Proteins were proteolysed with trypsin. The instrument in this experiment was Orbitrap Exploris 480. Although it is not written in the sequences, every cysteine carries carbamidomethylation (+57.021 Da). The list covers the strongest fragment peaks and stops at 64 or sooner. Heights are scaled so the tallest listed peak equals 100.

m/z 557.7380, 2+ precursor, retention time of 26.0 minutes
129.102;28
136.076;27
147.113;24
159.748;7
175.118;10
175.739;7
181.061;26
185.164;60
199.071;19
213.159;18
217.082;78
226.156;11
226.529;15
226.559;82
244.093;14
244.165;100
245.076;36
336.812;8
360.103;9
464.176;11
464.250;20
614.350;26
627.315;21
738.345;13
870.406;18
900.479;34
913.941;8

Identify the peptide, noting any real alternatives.
DEDQYGYPK (prob. 99%)

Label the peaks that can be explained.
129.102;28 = y1-H2O
136.076;27 = imm(Y)
147.113;24 = y1
159.748;7 = ?
175.118;10 = ?
175.739;7 = ?
181.061;26 = ?
185.164;60 = ?
199.071;19 = ?
213.159;18 = ?
217.082;78 = a2
226.156;11 = y2-H2O
226.529;15 = ?
226.559;82 = ?
244.093;14 = DQ internal
244.165;100 = y2
245.076;36 = b2
336.812;8 = ?
360.103;9 = b3
464.176;11 = DQYG internal
464.250;20 = y4
614.350;26 = ?
627.315;21 = y5
738.345;13 = y6-NH3
870.406;18 = y7
900.479;34 = ?
913.941;8 = ?

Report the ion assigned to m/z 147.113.
The m/z 147.113 peak is y1, meaning the last residue (K), charge 1+.

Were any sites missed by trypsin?
None.

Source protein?
Uncharacterized protein (FOMPIDRAFT_1045684, S8FV45, Fomitopsis schrenkii), residues 47 to 55.